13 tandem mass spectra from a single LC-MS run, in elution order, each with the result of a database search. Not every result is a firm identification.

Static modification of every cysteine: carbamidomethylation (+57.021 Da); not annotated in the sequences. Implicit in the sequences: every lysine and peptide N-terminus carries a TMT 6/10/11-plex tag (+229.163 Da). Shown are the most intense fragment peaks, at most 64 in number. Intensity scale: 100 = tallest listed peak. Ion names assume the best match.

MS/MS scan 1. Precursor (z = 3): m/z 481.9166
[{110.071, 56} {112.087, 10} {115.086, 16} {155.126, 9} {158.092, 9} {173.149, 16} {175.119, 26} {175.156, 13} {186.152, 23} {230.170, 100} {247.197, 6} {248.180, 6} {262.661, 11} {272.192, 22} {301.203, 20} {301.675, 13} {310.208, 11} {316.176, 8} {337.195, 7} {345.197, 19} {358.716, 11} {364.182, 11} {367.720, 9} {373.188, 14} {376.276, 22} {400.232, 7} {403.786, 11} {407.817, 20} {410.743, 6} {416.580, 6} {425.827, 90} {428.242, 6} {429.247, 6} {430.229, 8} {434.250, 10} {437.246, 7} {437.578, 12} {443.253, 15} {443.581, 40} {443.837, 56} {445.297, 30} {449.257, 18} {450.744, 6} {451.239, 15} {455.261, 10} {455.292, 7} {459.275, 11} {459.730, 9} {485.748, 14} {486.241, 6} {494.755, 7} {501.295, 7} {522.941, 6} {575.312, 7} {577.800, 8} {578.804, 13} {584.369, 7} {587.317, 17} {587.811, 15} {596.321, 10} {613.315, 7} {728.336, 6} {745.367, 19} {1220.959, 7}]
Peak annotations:
376.28 y1
345.20 b1
501.30 b2
745.37 b4
373.19 b4++
451.24 b5++
445.30 y2-H3PO4
301.20 y3-H3PO4++
358.72 y4-H3PO4++
613.32 b3-NH3
728.34 b4-NH3
364.18 b4-H2O++
485.75 b6-H3PO4++
449.26 precursor-H3PO4+++
112.09 imm R-NH3
230.17 cleaved tag
Peptide candidates:
1. DREDRS[Phospho]K 99%
Modified residues: phosphorylation on S6
Calculated mass: 1442.7285 Da
Mass error: -0.3 ppm
Intensity explained: 31%
Bond coverage: 5 of 6

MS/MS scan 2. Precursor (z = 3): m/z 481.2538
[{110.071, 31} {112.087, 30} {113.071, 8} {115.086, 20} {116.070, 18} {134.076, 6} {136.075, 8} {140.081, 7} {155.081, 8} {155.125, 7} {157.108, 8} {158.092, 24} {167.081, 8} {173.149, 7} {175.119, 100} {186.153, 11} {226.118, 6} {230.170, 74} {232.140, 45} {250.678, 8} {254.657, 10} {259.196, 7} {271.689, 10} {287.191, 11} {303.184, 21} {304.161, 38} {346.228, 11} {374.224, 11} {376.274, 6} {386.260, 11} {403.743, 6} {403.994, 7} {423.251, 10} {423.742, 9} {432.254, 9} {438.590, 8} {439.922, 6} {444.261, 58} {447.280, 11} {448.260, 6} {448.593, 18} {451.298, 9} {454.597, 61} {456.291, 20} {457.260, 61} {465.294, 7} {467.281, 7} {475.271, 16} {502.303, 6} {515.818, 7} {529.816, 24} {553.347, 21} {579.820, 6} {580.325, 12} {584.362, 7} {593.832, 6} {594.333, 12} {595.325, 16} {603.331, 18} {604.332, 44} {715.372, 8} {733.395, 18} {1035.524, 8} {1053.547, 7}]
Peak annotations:
175.12 y1
304.16 y2
444.26 y5++
287.19 b1
374.22 b2
157.11 y1-H2O
158.09 y1-NH3
457.26 b3-H3PO4
456.29 b5-H3PO4++
259.20 a1
346.23 a2
448.59 precursor-H3PO4+++
584.36 PKE internal
112.09 imm R-NH3
230.17 cleaved tag
Peptide candidates:
1. GST[Phospho]PKEER 98%
Modified residues: phosphorylation on T3
Calculated mass: 1440.7380 Da
Mass error: +1.1 ppm
Intensity explained: 43%
Bond coverage: 5 of 7

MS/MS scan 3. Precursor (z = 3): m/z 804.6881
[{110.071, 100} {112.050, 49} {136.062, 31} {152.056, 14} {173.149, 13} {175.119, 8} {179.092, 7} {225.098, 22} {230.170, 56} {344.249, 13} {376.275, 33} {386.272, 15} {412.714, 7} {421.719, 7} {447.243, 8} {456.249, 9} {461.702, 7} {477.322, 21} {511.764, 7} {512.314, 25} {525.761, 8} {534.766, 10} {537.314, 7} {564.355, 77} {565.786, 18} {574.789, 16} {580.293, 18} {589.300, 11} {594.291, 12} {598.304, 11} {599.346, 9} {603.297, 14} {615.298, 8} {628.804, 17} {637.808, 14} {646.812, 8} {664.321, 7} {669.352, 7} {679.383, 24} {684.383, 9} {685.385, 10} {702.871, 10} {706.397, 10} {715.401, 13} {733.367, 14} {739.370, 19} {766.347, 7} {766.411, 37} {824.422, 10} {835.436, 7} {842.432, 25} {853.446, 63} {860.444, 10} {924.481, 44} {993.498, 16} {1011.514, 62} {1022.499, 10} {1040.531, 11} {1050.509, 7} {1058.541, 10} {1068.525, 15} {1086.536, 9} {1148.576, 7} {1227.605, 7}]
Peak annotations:
376.28 y1
477.32 y2
564.36 y3
679.38 y4
766.41 y5
853.45 y6
924.48 y7
1011.51 y8
1148.58 y9
574.79 y9++
386.27 b1
835.44 y6-H2O
993.50 y8-H2O
565.79 y9-H2O++
512.31 b3-H3PO4
599.35 b4-H3PO4
766.35 b5-H3PO4
225.10 HS internal
110.07 imm H
230.17 cleaved tag
Peptide candidates:
1. RGS[Phospho]SS[Phospho]SSPEHSASSDSTK 15%
2. RGS[Phospho]SSSSPEHS[Phospho]ASSDSTK 15%
3. RGS[Phospho]SSSS[Phospho]PEHSASSDSTK 10%
4. RGS[Phospho]SSS[Phospho]SPEHSASSDSTK 10%

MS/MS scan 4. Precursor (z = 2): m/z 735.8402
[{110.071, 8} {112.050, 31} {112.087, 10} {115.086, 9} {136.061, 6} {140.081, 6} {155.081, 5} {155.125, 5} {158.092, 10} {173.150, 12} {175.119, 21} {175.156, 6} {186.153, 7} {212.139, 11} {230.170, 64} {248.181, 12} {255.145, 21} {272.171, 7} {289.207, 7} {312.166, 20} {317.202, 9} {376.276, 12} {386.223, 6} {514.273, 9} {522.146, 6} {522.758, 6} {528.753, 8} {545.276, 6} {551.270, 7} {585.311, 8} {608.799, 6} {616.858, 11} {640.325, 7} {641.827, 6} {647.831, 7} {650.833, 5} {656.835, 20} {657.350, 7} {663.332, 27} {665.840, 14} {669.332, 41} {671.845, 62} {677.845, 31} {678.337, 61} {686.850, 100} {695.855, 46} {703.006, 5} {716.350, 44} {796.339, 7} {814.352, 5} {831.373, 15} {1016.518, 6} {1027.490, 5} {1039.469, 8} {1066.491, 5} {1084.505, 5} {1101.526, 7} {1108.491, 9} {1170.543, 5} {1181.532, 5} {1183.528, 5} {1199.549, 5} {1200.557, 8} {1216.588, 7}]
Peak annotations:
175.12 y1
272.17 y2
514.27 y6
585.31 y7
716.35 y8
831.37 y9
317.20 b1
158.09 y1-NH3
255.15 y2-NH3
312.17 y3-NH3
814.35 y9-NH3
528.75 y11-H3PO4++
386.22 b2-H3PO4
657.35 b4-H3PO4
522.76 b9-H3PO4++
1101.53 b10-H3PO4
551.27 b10-H3PO4++
289.21 a1
686.85 precursor-H3PO4++
112.09 imm R-NH3
230.17 cleaved tag
Peptide candidates:
1. SS[Phospho]RDMAGGAGPR 95%
Modified residues: phosphorylation on S2
Calculated mass: 1469.6649 Da
Mass error: +0.6 ppm
Intensity explained: 41%
Bond coverage: 7 of 11

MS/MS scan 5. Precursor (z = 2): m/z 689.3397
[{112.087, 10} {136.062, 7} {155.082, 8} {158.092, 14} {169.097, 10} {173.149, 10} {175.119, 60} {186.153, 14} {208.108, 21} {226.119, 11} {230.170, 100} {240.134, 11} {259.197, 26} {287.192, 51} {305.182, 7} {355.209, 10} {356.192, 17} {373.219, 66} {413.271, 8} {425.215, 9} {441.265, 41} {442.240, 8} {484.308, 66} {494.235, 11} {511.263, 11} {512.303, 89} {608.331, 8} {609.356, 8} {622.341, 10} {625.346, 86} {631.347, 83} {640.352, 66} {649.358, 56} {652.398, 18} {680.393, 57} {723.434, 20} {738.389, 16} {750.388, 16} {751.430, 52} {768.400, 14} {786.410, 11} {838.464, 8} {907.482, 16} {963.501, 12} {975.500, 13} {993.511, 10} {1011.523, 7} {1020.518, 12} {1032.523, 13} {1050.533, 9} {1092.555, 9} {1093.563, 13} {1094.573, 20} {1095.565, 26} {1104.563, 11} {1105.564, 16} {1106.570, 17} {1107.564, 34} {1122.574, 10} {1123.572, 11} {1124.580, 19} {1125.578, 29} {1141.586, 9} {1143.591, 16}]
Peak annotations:
175.12 y1
373.22 y3
287.19 b1
441.27 b3
512.30 b4
609.36 b5
680.39 b6
751.43 b7
838.46 b8
158.09 y1-NH3
355.21 y3-H2O
356.19 y3-NH3
442.24 y4-H3PO4
768.40 y8-H3PO4
993.51 y11-H3PO4
907.48 b9-H3PO4
259.20 a1
413.27 a3
484.31 a4
652.40 a6
723.43 a7
640.35 precursor-H3PO4++
155.08 PG internal
169.10 AP internal
226.12 PGA internal
240.13 APA internal
112.09 imm R-NH3
230.17 cleaved tag
Peptide candidates:
1. GPGAPAASS[Phospho]PTR 99%
Modified residues: phosphorylation on S9
Calculated mass: 1376.6652 Da
Mass error: -0.3 ppm
Intensity explained: 56%
Bond coverage: 9 of 11

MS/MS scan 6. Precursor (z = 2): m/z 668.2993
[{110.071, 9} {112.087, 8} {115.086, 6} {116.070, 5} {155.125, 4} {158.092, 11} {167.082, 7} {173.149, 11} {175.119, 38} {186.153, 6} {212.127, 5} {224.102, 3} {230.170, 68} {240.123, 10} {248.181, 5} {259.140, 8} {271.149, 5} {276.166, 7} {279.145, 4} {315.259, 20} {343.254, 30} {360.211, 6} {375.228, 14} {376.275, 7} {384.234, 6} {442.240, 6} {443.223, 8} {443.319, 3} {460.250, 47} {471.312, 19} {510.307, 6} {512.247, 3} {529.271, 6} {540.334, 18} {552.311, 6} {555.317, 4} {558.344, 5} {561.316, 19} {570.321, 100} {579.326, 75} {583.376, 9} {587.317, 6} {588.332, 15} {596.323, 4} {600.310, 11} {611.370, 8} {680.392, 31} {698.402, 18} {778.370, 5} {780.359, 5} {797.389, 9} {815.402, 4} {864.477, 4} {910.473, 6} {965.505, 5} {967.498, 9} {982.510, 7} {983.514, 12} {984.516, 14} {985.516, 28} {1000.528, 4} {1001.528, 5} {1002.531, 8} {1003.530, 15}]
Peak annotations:
175.12 y1
276.17 y2
460.25 y4
343.25 b1
471.31 b2
158.09 y1-NH3
259.14 y2-NH3
442.24 y4-H2O
443.22 y4-NH3
529.27 y5-H3PO4
600.31 y6-H3PO4
540.33 b3-H3PO4
611.37 b4-H3PO4
778.37 b5-H3PO4
315.26 a1
443.32 a2
112.09 imm R-NH3
230.17 cleaved tag
Peptide candidates:
1. LQS[Phospho]AS[Phospho]PSTR 98%
Modified residues: phosphorylation on S3 and phosphorylation on S5
Calculated mass: 1334.5836 Da
Mass error: +0.4 ppm
Intensity explained: 37%
Bond coverage: 5 of 8

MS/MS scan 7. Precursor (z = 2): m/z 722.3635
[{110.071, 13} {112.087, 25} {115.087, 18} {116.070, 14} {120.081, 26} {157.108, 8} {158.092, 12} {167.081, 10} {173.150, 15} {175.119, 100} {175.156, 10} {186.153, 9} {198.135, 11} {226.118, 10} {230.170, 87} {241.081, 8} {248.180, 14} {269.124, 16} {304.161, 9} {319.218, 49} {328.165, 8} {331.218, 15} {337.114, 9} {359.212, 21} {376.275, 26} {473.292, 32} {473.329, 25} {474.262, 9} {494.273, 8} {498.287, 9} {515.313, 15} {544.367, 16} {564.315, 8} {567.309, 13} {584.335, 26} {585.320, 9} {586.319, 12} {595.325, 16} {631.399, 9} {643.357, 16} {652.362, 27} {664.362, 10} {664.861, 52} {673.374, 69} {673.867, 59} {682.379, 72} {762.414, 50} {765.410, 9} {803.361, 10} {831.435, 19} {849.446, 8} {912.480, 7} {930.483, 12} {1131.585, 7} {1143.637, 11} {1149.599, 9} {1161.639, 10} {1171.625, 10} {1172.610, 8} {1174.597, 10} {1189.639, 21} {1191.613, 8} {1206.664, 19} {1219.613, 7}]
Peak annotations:
175.12 y1
304.16 y2
564.32 y4
762.41 y6
359.21 b1
515.31 b2
157.11 y1-H2O
158.09 y1-NH3
831.44 y7-H3PO4
494.27 y8-H3PO4++
498.29 b2-NH3
584.34 b3-H3PO4
1171.63 b8-H3PO4
586.32 b8-H3PO4++
331.22 a1
673.37 precursor-H3PO4++
112.09 imm R-NH3
120.08 imm F
230.17 cleaved tag
Peptide candidates:
1. ERS[Phospho]PTFLER 98%
Modified residues: phosphorylation on S3
Calculated mass: 1442.7122 Da
Mass error: +0.2 ppm
Intensity explained: 41%
Bond coverage: 6 of 8

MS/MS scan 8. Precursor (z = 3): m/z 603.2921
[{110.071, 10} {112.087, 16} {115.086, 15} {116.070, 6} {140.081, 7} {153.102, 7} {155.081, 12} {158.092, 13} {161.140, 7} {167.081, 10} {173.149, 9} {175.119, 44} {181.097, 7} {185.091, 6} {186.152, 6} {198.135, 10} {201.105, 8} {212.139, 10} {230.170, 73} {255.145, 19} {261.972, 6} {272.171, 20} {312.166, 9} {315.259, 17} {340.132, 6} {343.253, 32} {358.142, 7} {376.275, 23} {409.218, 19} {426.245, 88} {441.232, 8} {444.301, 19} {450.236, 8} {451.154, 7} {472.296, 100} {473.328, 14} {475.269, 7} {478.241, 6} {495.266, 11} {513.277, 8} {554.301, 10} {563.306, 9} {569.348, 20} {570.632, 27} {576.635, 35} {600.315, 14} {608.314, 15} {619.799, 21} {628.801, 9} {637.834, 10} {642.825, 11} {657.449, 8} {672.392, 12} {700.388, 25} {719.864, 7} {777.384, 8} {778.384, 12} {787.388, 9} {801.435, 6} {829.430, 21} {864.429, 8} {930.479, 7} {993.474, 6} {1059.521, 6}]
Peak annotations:
175.12 y1
272.17 y2
426.25 y4
343.25 b1
472.30 b2
569.35 b3
700.39 b4
829.43 b5
930.48 b6
1059.52 b7
608.31 b8++
158.09 y1-NH3
255.15 y2-NH3
312.17 y3-NH3
409.22 y4-NH3
495.27 y5-H3PO4
441.23 y8-H3PO4++
619.80 y11-H3PO4++
642.83 b9-H3PO4++
719.86 b11-H3PO4++
315.26 a1
444.30 a2
672.39 a4
801.44 a5
570.63 precursor-H3PO4+++
155.08 PG internal
340.13 EPM-H2O internal
358.14 EPM internal
112.09 imm R-NH3
230.17 cleaved tag
Peptide candidates:
1. LEPMETERS[Phospho]PGPR 99%
Modified residues: phosphorylation on S9
Calculated mass: 1806.8538 Da
Mass error: +0.3 ppm
Intensity explained: 67%
Bond coverage: 11 of 12

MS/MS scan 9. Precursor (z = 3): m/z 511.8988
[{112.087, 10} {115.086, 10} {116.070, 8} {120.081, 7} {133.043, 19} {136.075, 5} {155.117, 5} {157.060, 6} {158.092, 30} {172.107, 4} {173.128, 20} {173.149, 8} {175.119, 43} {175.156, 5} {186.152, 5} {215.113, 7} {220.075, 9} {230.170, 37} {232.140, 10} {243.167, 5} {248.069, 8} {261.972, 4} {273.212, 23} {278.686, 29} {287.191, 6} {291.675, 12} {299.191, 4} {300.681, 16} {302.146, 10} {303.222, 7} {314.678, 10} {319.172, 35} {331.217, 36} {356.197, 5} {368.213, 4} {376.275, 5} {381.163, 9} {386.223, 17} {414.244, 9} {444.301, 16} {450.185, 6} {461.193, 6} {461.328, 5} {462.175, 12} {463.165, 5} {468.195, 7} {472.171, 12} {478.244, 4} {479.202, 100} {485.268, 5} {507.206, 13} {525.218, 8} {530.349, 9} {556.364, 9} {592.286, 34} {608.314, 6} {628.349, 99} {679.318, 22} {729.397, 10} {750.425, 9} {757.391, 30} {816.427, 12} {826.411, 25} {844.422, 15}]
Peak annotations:
175.12 y1
232.14 y2
319.17 y3
479.20 y4
592.29 y5
679.32 y6
331.22 b1
444.30 b2
158.09 y1-NH3
215.11 y2-NH3
302.15 y3-NH3
461.19 y4-H2O
462.18 y4-NH3
628.35 b4-H3PO4
757.39 b5-H3PO4
844.42 b6-H3PO4
303.22 a1
220.08 CS-CO internal
248.07 CS internal
112.09 imm R-NH3
133.04 imm C(cam)
230.17 cleaved tag
Peptide candidates:
1. TLS[Phospho]DESLCSGR 99%
Modified residues: phosphorylation on S3
Calculated mass: 1532.6745 Da
Mass error: +0.1 ppm
Intensity explained: 60%
Bond coverage: 8 of 10

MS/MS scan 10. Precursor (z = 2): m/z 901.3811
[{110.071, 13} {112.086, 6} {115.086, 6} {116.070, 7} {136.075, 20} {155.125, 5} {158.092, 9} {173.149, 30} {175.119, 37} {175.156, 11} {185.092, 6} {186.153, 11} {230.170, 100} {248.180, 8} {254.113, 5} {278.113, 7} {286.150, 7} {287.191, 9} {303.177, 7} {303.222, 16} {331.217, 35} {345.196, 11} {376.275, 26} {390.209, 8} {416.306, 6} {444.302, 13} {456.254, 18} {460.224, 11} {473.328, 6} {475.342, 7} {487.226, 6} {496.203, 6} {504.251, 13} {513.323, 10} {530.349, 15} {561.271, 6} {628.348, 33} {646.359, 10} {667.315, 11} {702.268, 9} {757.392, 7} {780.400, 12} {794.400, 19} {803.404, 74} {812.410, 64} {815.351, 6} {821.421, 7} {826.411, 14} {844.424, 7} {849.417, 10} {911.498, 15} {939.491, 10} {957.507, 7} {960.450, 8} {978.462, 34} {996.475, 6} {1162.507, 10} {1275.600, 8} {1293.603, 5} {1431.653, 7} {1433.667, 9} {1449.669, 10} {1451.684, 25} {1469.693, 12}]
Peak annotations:
175.12 y1
303.18 y2
390.21 y3
504.25 y4
667.32 y5
780.40 y6
331.22 b1
444.30 b2
158.09 y1-NH3
286.15 y2-NH3
487.23 y4-NH3
849.42 y7-H3PO4
978.46 y8-H3PO4
513.32 b3-H3PO4
628.35 b4-H3PO4
757.39 b5-H3PO4
303.22 a1
416.31 a2
112.09 imm R-NH3
136.08 imm Y
230.17 cleaved tag
Peptide candidates:
1. TLS[Phospho]DES[Phospho]IYNSQR 99%
Modified residues: phosphorylation on S3 and phosphorylation on S6
Calculated mass: 1800.7535 Da
Mass error: -3.3 ppm
Intensity explained: 42%
Bond coverage: 8 of 11

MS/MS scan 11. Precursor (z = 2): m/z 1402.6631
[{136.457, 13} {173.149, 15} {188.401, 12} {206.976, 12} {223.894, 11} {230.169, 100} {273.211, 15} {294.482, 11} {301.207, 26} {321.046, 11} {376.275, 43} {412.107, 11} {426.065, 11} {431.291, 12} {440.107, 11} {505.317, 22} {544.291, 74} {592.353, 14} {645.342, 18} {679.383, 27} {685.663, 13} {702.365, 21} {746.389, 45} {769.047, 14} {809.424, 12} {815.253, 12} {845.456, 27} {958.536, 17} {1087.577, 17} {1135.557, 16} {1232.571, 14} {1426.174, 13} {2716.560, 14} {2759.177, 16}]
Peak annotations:
376.28 y1
505.32 y2
592.35 y3
679.38 y4
1135.56 y8
301.21 b1
544.29 b4
645.34 b5
746.39 b6
845.46 b7
958.54 b8
1087.58 b9
273.21 a1
230.17 cleaved tag
Peptide candidates:
1. AAGDTTVIENSDVS[Phospho]PETESSEK 65%
2. AAGDTTVIENS[Phospho]DVSPETESSEK 30%

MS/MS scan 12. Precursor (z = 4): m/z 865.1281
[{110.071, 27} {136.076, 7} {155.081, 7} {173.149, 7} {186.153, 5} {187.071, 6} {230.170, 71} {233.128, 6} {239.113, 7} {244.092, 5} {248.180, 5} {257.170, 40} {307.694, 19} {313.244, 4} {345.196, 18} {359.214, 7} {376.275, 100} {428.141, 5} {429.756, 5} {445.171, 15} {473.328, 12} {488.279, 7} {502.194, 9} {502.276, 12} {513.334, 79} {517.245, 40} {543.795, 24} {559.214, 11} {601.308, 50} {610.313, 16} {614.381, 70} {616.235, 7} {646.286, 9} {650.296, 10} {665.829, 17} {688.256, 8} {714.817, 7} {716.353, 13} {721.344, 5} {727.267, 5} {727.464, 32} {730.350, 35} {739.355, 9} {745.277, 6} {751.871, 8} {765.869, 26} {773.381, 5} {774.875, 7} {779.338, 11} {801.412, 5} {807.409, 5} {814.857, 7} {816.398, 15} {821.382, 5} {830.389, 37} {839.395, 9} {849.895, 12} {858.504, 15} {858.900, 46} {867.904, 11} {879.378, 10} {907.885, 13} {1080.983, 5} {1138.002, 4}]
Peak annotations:
376.28 y1
513.33 y2
257.17 y2++
614.38 y3
307.69 y3++
727.46 y4
858.50 y5
429.76 y5++
345.20 b1
517.25 b3
646.29 b4
502.28 b5++
650.30 b7++
714.82 b8++
779.34 b9++
814.86 b10++
879.38 b11++
907.89 b12++
773.38 y11-H3PO4++
543.80 b6-H3PO4++
601.31 b7-H3PO4++
665.83 b8-H3PO4++
730.35 b9-H3PO4++
765.87 b10-H3PO4++
830.39 b11-H3PO4++
858.90 b12-H3PO4++
155.08 GP internal
187.07 EG internal
239.11 TH internal
244.09 NE internal
110.07 imm H
136.08 imm Y
230.17 cleaved tag
Peptide candidates:
1. DGDEKT[Phospho]DEEAEGPYS[Phospho]DNEMLTHK 90%
2. DGDEKT[Phospho]DEEAEGPY[Phospho]SDNEMLTHK 5%
Modified residues: phosphorylation on T6 and phosphorylation on S15
Calculated mass: 3456.4926 Da
Mass error: -2.7 ppm
Intensity explained: 78%
Bond coverage: 15 of 22

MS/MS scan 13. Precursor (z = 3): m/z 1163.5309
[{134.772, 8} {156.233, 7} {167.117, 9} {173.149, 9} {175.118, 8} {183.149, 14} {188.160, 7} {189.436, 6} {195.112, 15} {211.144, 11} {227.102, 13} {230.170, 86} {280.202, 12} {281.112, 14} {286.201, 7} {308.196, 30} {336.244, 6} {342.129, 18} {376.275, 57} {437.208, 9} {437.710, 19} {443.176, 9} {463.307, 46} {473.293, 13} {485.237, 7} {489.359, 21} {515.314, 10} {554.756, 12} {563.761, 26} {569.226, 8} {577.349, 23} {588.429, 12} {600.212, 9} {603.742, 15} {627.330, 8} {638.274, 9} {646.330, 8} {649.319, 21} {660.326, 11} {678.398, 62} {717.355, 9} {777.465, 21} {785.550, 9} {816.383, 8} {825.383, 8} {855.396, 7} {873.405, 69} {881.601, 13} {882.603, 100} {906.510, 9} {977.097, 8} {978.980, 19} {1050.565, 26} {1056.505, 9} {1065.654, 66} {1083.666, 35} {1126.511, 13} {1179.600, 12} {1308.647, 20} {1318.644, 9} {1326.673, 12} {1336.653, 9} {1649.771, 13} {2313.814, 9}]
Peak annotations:
376.28 y1
463.31 y2
577.35 y3
678.40 y4
777.47 y5
906.51 y6
1050.57 y8
1179.60 y9
1308.65 y10
1649.77 y13
825.38 y13++
978.98 y16++
515.31 b2
816.38 y13-H2O++
627.33 b3-NH3
873.41 b5-H3PO4
437.21 b5-H3PO4++
308.20 PLP internal
342.13 PED internal
600.21 PEDEE internal
649.32 PPLPED internal
230.17 cleaved tag
Peptide candidates:
1. ERECS[Phospho]PSS[Phospho]PLPPLPEDEEGSEVTNSK 50%
2. ERECS[Phospho]PS[Phospho]SPLPPLPEDEEGSEVTNSK 40%

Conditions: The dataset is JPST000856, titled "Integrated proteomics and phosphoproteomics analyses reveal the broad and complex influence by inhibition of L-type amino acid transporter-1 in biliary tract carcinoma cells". This one is from Homo sapiens. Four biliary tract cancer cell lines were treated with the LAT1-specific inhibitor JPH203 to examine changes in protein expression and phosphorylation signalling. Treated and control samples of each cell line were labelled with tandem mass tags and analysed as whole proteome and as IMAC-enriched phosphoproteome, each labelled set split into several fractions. For digestion, trypsin was used. Acquisition was done on Q Exactive.